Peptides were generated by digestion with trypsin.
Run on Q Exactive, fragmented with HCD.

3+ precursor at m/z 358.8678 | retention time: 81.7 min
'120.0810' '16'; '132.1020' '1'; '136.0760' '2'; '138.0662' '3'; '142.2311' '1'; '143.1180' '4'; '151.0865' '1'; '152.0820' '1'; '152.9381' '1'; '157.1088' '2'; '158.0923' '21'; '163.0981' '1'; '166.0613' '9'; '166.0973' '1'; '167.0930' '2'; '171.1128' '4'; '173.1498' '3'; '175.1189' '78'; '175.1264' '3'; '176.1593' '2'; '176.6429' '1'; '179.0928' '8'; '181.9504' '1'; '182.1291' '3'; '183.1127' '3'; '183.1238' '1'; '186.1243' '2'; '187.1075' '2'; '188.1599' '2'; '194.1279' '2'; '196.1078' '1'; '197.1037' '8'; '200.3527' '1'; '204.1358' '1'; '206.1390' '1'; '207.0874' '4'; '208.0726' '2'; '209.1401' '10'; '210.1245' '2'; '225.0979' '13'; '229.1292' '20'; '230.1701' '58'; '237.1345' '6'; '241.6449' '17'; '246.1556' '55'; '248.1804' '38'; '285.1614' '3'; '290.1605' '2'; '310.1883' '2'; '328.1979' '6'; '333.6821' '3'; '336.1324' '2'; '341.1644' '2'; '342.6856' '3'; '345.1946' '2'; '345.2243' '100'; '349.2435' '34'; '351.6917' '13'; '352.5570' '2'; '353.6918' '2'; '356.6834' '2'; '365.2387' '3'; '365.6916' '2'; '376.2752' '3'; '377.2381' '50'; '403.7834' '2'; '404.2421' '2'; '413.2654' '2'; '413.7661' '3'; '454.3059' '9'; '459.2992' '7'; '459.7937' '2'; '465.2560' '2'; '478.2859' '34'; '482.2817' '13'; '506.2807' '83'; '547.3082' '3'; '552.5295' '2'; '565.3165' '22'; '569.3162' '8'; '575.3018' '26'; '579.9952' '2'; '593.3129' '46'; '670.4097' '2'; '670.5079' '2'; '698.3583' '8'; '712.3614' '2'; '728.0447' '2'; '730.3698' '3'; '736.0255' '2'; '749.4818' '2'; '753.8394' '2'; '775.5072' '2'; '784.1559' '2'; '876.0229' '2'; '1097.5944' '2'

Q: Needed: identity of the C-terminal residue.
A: Residue: arginine (R).

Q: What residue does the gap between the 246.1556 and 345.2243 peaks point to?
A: That is a gap of 99.0687, so it matches valine (V) (residue mass 99.0684).

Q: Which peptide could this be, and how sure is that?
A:
  [TMT6plex]-FESHVAR: 99%

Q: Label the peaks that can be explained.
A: {"175.1189": "y_1", "246.1556": "y_2", "345.2243": "y_3", "482.2817": "y_4", "241.6449": "y_4^2", "569.3162": "y_5", "285.1614": "y_5^2", "698.3583": "y_6", "377.2381": "b_1", "506.2807": "b_2", "593.3129": "b_3", "730.3698": "b_4", "365.6916": "b_4^2", "157.1088": "y_1-18", "158.0923": "y_1-17", "229.1292": "y_2-17", "328.1979": "y_3-17", "465.2560": "y_4-17", "575.3018": "b_3-18", "712.3614": "b_4-18", "356.6834": "b_4-18^2", "349.2435": "a_1", "478.2859": "a_2", "565.3165": "a_3", "143.1180": "internal-VA-28", "171.1128": "internal-VA", "197.1037": "internal-SH-28", "207.0874": "internal-SH-18", "209.1401": "internal-HV-28", "225.0979": "internal-SH", "237.1345": "internal-HV", "120.0810": "imm. F", "230.1701": "cleaved tag"}